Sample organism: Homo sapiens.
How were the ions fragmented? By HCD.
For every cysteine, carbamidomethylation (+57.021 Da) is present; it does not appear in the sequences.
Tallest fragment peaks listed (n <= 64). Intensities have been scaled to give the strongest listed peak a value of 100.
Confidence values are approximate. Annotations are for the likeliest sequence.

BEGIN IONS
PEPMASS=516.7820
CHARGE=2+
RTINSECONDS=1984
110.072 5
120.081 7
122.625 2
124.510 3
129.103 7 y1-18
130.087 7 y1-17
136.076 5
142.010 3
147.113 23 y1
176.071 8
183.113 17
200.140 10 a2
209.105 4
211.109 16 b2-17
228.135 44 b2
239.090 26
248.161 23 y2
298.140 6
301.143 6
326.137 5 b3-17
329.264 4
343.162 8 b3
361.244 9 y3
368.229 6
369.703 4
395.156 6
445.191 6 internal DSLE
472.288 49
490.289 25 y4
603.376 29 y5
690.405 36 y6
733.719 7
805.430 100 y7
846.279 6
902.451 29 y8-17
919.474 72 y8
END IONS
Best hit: INDSLEITK (prob. 99%)
Monoisotopic mass: 1031.5499 Da
Cleavages seen: 8 of 8
Taxon: Homo sapiens
Precursor neutral mass: 1031.549 Da
Order not shown by the fragments: none